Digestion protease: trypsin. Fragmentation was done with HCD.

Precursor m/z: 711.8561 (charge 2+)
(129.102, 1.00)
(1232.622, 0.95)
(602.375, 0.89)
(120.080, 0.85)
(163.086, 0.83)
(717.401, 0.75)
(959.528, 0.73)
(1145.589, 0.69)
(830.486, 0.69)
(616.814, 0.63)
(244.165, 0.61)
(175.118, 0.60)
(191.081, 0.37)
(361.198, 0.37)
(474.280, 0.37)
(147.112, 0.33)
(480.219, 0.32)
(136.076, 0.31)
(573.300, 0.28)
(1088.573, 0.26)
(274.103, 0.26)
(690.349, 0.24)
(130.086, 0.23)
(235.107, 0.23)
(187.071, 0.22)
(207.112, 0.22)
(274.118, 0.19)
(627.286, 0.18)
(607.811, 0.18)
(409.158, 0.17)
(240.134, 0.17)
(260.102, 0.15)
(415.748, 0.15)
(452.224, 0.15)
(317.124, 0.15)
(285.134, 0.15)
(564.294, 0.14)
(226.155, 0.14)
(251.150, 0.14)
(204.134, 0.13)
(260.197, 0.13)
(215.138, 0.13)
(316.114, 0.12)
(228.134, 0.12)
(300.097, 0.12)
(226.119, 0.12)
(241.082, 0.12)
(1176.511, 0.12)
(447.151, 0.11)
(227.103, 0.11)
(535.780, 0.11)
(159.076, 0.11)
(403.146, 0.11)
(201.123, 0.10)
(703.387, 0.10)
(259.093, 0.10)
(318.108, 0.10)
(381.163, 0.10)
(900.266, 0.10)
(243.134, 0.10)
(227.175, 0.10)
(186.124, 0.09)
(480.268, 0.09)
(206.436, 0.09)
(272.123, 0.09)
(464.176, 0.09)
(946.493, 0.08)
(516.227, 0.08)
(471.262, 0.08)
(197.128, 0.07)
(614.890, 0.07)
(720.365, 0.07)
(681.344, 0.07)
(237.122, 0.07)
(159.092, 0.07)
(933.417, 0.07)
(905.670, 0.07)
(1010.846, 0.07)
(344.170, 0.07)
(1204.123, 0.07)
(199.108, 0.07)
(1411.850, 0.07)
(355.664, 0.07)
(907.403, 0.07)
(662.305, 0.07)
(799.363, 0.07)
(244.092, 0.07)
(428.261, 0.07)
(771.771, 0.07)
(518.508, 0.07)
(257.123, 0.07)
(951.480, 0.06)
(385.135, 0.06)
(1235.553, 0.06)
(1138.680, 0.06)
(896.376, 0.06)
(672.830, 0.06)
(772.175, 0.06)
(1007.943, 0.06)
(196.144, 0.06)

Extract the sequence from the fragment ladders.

The precursor appears at m/z 711.8561 with charge 2+; its neutral mass is 1421.698 Da.

Stepping through the y ions from the C-terminus, beginning from water plus a proton (19.018):
y1 175.118: +156.100 = R
y2 361.198: +186.080 = W
y3 474.280: +113.082 = L/I
y4 602.375: +128.095 = K
y5 717.401: +115.026 = D
y6 830.486: +113.085 = L/I
y7 959.528: +129.042 = E
y8 1088.573: +129.045 = E
y9 1145.589: +57.016 = G
y10 1232.622: +87.033 = S
Difference between MH+ and the last y ion: 190.08 = F with the terminal +43.01

The b ladder begins at 1.007 (a proton) and is read from the N-terminus:
b1 191.081: +190.074 = F with the terminal +43.01
b(n) 464.176: +273.095 = a gap (could be C(+57.02) + L/I, or S + W, in either order)

Spectrum assigned to [Carbamyl]-FSGEELDKLWR (calc. 1421.694 Da). The ladders do not distinguish L from I.

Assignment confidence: 99%
Explained peaks: y1 = 175.118, y2 = 361.198, y3 = 474.280, y4 = 602.375, y5 = 717.401, y6 = 830.486, y6(2+) = 415.748, y7 = 959.528, y7(2+) = 480.268, y8 = 1088.573, y9 = 1145.589, y9(2+) = 573.300, y10 = 1232.622, y10(2+) = 616.814, b1 = 191.081, b4 = 464.176, y2-NH3 = 344.170, y7-H2O(2+) = 471.262, y8-H2O(2+) = 535.780, y9-H2O(2+) = 564.294, y10-H2O(2+) = 607.811, b2-H2O = 260.102, b3-H2O = 317.124, a1 = 163.086, GE-CO internal = 159.076, GE internal = 187.071, EL-CO internal = 215.138, EE-H2O internal = 241.082, EL internal = 243.134, EE internal = 259.093, SGE internal = 274.103, GEE internal = 316.114, SGEE internal = 403.146, KLW internal = 428.261, immonium F = 120.080, immonium W = 159.092